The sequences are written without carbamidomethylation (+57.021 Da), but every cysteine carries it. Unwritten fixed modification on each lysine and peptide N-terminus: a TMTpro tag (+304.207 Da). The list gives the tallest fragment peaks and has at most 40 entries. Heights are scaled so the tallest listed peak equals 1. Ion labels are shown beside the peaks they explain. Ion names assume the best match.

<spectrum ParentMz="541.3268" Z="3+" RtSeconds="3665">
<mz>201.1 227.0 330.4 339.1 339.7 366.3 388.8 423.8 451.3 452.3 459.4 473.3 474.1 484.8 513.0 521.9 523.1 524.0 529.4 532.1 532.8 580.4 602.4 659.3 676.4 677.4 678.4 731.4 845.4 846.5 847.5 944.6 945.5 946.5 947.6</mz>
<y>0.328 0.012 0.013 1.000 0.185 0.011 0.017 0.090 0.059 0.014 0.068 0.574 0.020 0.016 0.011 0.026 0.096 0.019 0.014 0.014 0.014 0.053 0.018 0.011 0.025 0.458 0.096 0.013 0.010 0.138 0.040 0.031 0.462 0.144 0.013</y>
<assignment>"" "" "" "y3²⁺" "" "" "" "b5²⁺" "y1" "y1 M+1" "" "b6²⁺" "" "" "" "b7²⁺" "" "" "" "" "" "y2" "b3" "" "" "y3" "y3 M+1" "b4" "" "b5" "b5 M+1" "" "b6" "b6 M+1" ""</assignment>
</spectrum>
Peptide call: IALEDVPEK (prob. 99%)
PTMs: only the fixed ones
Elemental formula: C61[13C]14H126N12[15N]4O22
Precursor mass error: +0.1 ppm
Backbone bonds with an ion: 6 of 8
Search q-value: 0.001
Source protein: mRNA cap guanine-N(7) methyltransferase (RNMT, O43148)
Residues: 129-137
Stretches of unproven order: I1-L3

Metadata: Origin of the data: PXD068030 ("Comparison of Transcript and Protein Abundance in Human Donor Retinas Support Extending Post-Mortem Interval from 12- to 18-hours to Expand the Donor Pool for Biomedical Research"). The sample was obtained from Homo sapiens. Conditions of this sample: material: retina (macular punch inferior to fovea); mixed in multiplex: post-mortem interval 12 h and 18 h, 7 donors; fraction: high pH fraction 23% acetonitrile. Proteins were digested with trypsin. Acquisition: CID on Orbitrap Eclipse. The fragment scans are low resolution (about ±0.5 m/z).